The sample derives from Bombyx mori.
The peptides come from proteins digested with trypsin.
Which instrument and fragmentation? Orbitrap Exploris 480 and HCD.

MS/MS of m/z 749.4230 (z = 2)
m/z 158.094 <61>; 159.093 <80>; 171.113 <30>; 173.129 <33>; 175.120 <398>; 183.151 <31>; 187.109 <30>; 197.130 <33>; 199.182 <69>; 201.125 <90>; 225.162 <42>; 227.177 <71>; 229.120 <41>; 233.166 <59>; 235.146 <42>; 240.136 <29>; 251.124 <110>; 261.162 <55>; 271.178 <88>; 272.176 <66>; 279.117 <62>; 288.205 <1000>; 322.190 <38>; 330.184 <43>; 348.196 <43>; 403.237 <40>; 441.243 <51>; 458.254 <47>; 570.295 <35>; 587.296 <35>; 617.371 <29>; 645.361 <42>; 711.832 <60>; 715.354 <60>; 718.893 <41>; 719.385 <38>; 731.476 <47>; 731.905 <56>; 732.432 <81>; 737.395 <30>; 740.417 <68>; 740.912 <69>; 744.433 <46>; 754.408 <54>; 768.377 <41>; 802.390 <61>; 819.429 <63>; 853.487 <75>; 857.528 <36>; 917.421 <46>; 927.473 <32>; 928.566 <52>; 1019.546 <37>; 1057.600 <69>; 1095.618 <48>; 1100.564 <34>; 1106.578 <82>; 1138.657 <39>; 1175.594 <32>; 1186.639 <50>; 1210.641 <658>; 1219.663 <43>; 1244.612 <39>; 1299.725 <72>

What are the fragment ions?
- y1, 175.120
- y2, 288.205
- y3, 403.237
- y5, 645.361
- y6, 744.433
- y7, 857.528
- y8, 928.566
- y9, 1057.600
- y10, 1186.639
- y11, 1299.725
- b3, 441.243
- b4, 570.295
- b6, 754.408
- b7, 853.487
- b9, 1095.618
- b10, 1210.641
- y1-NH3, 158.094
- y2-NH3, 271.178
- b6-NH3, 737.395
- parent-H2O²⁺, 740.417
- parent-NH3²⁺, 740.912
- internal DL-CO, 201.125
- internal DL, 229.120

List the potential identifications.
[Acetyl]-RLEEALVLEDLR
P(correct): 90%

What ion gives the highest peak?
The peak at m/z 288.205 is assigned to y2, which represents the last 2 residues (LR), charge 1+.

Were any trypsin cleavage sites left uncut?
1, C-terminal to R1.